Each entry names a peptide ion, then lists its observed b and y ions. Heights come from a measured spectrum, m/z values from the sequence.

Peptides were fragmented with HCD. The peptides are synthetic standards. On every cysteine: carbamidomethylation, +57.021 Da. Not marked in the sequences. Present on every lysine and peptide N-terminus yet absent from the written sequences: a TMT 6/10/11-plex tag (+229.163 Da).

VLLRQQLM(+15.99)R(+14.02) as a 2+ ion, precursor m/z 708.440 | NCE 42
189.1346=10000 <y1>
329.2386=4399 <b1>
356.2576=600 <b4^2>
420.2869=600 <b5^2>
442.3227=3501 <b2>
484.3161=1600 <b6^2>
540.8582=700 <b7^2>
555.4067=2900 <b3>
711.5079=1100 <b4>
839.5665=800 <b5>
967.6250=1100 <b6>
1080.7091=900 <b7>

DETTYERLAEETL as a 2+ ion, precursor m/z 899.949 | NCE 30
345.1971=7500 <b1>
474.2397=2500 <b2>
562.7747=2500 <b7^2>
719.3566=7500 <b10^2>
783.8779=10000 <b11^2>
834.4017=7500 <b12^2>
1454.7009=2500 <y12>

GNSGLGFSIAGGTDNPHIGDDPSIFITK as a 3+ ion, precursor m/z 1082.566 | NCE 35
376.2757=6499 <y1>
401.2346=800 <b2>
477.3234=4199 <y2>
488.2666=900 <b3>
545.2881=1300 <b4>
590.4075=2300 <y3>
658.3721=2000 <b5>
715.3936=1899 <b6>
737.4759=2700 <y4>
834.9615=1300 <y13^2>
850.5599=700 <y5>
862.4620=2700 <b7>
906.4473=1801 <b17^2>
949.4941=4099 <b8>
962.9894=900 <b18^2>
1034.6448=10000 <y7>
1049.0135=800 <b20^2>
1062.5781=3701 <b9>
1106.5271=1899 <b21^2>
1133.6152=3201 <b10>
1149.6716=1600 <y8>
1190.6367=1600 <b11>
1247.6582=900 <b12>
1321.7201=4900 <y10>
1348.7058=800 <b13>
1434.8042=2200 <y11>
1463.7328=2300 <b14>
1577.7758=3401 <b15>

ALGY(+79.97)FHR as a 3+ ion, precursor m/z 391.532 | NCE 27
156.5926=2400 <y2^2>
175.1190=5298 <y1>
230.1268=3799 <y3^2>
301.2073=6299 <b1>
312.1779=7598 <y2>
351.6416=1801 <y4^2>
380.1523=2900 <y5^2>
414.2914=2900 <b2>
436.6944=900 <y6^2>
459.2463=5298 <y3>
471.3128=10000 <b3>
499.7386=900 <b6^2>
702.2759=1801 <y4>
714.3425=4399 <b4>
759.2974=2400 <y5>
861.4109=900 <b5>
872.3815=400 <y6>

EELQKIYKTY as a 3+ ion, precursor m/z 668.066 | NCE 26
359.2128=3000 <b1>
488.2554=3101 <b2>
543.8316=5898 <b5^2>
600.3737=10000 <b6^2>
601.3395=1400 <b3>
637.3997=2500 <y6^2>
640.3867=2800 <y3>
681.9053=5000 <b7^2>
701.4290=2600 <y7^2>
729.3980=1400 <b4>
757.9709=7798 <y8^2>
803.4501=5000 <y4>
822.4922=5898 <y9^2>
916.5341=3000 <y5>

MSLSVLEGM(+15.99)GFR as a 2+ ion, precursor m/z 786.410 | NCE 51
175.1190=7300 <y1>
322.1874=1500 <y2>
361.2107=6499 <b1>
379.2088=3799 <y3>
448.2427=8101 <b2>
561.3268=4900 <b3>
648.3588=10000 <b4>
747.4272=3000 <b5>
860.5113=900 <b6>
989.5539=200 <b7>

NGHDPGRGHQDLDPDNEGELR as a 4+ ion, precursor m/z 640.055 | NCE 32
175.1190=1000 <y1>
269.6504=1100 <b3^2>
288.2030=1801 <y2>
327.1639=2800 <b4^2>
344.2131=500 <b1>
386.5302=200 <b9^3>
401.2346=1200 <b2>
429.2164=400 <b10^3>
465.2198=1500 <y8^2>
467.5587=2800 <b11^3>
474.2671=2200 <y4>
482.2515=100 <b7^2>
510.7623=100 <b8^2>
538.2935=700 <b3>
543.5958=1400 <b13^3>
579.2917=1200 <b9^2>
603.3097=1100 <y5>
643.3210=300 <b10^2>
653.3204=10000 <b4>
700.8345=2100 <b11^2>
717.3526=3201 <y6>
757.3765=400 <b12^2>
807.3947=200 <b6>
814.8900=2500 <b13^2>
832.3795=2000 <y7>
920.9298=100 <b15^2>
929.4323=5898 <y8>
952.9459=400 <y17^2>
1044.4592=700 <y9>
1157.5433=200 <y10>
1272.5702=100 <y11>

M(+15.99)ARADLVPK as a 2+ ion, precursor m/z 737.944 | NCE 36
376.2757=900 <y1>
377.2056=100 <b1>
395.7076=100 <b5^2>
473.3285=10000 <y2>
501.7838=200 <b7^2>
514.3267=400 <y7^2>
549.8453=1300 <y8^2>
572.3969=700 <y3>
604.3438=200 <b3>
685.4810=2800 <y4>
790.4079=1200 <b5>
800.5079=300 <y5>
871.5450=600 <y6>
903.4919=300 <b6>
1002.5604=1000 <b7>
1098.6832=200 <y8>

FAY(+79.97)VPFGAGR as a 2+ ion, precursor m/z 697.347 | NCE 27
175.1190=2500 <y1>
232.1404=2200 <y2>
303.1775=1899 <y3>
360.1990=10000 <y4>
377.2386=4900 <b1>
448.2757=1400 <b2>
507.2674=400 <y5>
604.3202=4099 <y6>
691.3054=1600 <b3>
703.3886=1000 <y7>
790.3738=5601 <b4>
887.4266=300 <b5>
946.4183=800 <y8>
1017.4554=2800 <y9>
1034.4950=4700 <b6>
1091.5165=900 <b7>
1162.5536=1000 <b8>
1219.5751=1000 <b9>

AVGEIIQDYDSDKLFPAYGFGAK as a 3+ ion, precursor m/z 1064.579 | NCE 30
301.2073=1801 <b1>
376.2757=2500 <y1>
400.2757=1899 <b2>
447.3128=400 <y2>
457.2972=300 <b3>
504.3343=1000 <y3>
520.2924=700 <y8^2>
586.3398=1801 <b4>
651.4027=700 <y4>
699.4238=1500 <b5>
708.4242=1899 <y5>
812.5079=1500 <b6>
828.9975=8398 <y11^2>
871.4875=1000 <y6>
886.5110=700 <y12^2>
930.0270=7100 <y13^2>
940.5665=700 <b7>
942.5247=900 <y7>
947.0039=2600 <b13^2>
1003.5460=5498 <b14^2>
1039.5774=9702 <y8>
1055.5934=4500 <b8>
1069.0721=3701 <y15^2>
1077.0802=10000 <b15^2>
1126.5856=1100 <y16^2>
1161.1251=800 <b17^2>
1186.6458=2700 <y9>
1190.6149=1500 <y17^2>
1218.6567=400 <b9>
1242.6567=1700 <b18^2>
1247.1570=1500 <y18^2>
1271.1675=600 <b19^2>
1299.7299=800 <y10>
1303.6990=800 <y19^2>
1333.6837=2400 <b10>
1344.7017=500 <b20^2>
1368.2202=500 <y20^2>
1396.7310=1500 <y21^2>
1408.7310=800 <b22^2>
1446.2653=700 <y22^2>
1535.7427=2400 <b12>

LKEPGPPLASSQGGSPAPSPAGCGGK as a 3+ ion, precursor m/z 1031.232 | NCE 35
325.6783=100 <y4^2>
343.2543=700 <b1>
350.7597=200 <b2^2>
354.1890=200 <y5^2>
376.2757=1100 <y1>
389.7076=100 <y6^2>
415.2810=2000 <b3^2>
433.2972=1000 <y2>
438.2340=5200 <y7^2>
463.8074=300 <b4^2>
481.7500=900 <y8^2>
490.3187=2900 <y3>
492.3181=2700 <b5^2>
530.2764=3101 <y9^2>
540.8445=2900 <b6^2>
565.7949=400 <y10^2>
589.3709=1000 <b7^2>
614.3213=1300 <y11^2>
645.9129=4099 <b8^2>
650.3493=1700 <y4>
657.8373=200 <y12^2>
681.4315=3899 <b9^2>
700.5121=2100 <b2>
707.3708=4900 <y5>
724.9475=2200 <b10^2>
768.4635=1100 <b11^2>
778.4079=1500 <y6>
829.5547=6001 <b3>
832.4928=1600 <b12^2>
861.0035=1200 <b13^2>
875.4606=9102 <y7>
889.5143=1700 <b14^2>
926.6075=600 <b4>
933.0303=2200 <b15^2>
962.4927=2300 <y8>
981.5566=200 <b16^2>
983.6290=2700 <b5>
1017.0752=700 <b17^2>
1055.0334=100 <y21^2>
1059.5454=10000 <y9>
1080.6818=300 <b6>
1130.5825=1400 <y10>
1227.6354=4099 <y11>
1290.8186=1200 <b8>
1314.6674=400 <y12>
1361.8557=1200 <b9>
1371.6888=400 <y13>
1428.7103=900 <y14>
1448.8877=600 <b10>
1535.9198=400 <b11>
1643.8009=100 <y16>
1663.9783=400 <b12>
1720.9998=200 <b13>
1730.8329=200 <y17>
1778.0212=300 <b14>
1865.0533=500 <b15>

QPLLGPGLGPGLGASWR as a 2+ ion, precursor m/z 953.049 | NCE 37
175.1190=1100 <y1>
358.2288=10000 <b1>
361.1983=300 <y2>
448.2303=300 <y3>
455.2816=1200 <b2>
519.2674=200 <y4>
568.3656=3000 <b3>
576.2889=600 <y5>
584.3171=300 <y12^2>
612.8278=100 <y13^2>
669.3699=100 <y14^2>
681.4497=2000 <b4>
689.3729=200 <y6>
738.4711=1300 <b5>
746.3944=100 <y7>
774.4383=300 <y16^2>
843.4471=1100 <y8>
892.5453=500 <b7>
900.4686=1899 <y9>
1005.6295=500 <b8>
1013.5527=400 <y10>
1062.6509=500 <b9>
1070.5741=400 <y11>
1167.6270=2200 <y12>
1216.7251=100 <b11>
1224.6484=3999 <y13>
1337.7324=1500 <y14>
1450.8165=400 <y15>
1547.8693=5498 <y16>

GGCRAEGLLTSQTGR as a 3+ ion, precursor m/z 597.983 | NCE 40
175.1190=6597 <y1>
232.1404=1702 <y2>
287.1917=745 <b1>
330.6761=3618 <b4^2>
333.1881=2021 <y3>
344.2131=1277 <b2>
366.1946=532 <b5^2>
430.7159=3618 <b6^2>
459.2267=2766 <b7^2>
461.2467=1383 <y4>
504.2438=2874 <b3>
515.7687=6489 <b8^2>
548.2787=5317 <y5>
572.3107=5425 <b9^2>
622.8346=3618 <b10^2>
644.8521=745 <y12^2>
649.3264=10000 <y6>
660.3449=319 <b4>
666.3506=2979 <b11^2>
724.8674=213 <y13^2>
730.3799=2446 <b12^2>
731.3820=638 <b5>
753.3781=425 <y14^2>
762.4105=7129 <y7>
780.9037=532 <b13^2>
809.4144=3191 <b14^2>
860.4246=319 <b6>
875.4945=1702 <y8>
917.4460=532 <b7>
932.5160=7021 <y9>
1030.5302=851 <b8>
1061.5586=2979 <y10>
1132.5957=3723 <y11>
1143.6141=638 <b9>
1244.6619=319 <b10>
1331.6938=319 <b11>

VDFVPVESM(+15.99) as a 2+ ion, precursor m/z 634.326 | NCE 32
166.0532=2900 <y1>
253.0853=3201 <y2>
329.2386=400 <b1>
382.1279=300 <y3>
444.2656=1400 <b2>
578.2490=1300 <y5>
591.3340=3999 <b3>
690.4024=10000 <b4>
787.4551=1100 <b5>
886.5236=2600 <b6>
1015.5662=2400 <b7>
1102.5981=500 <b8>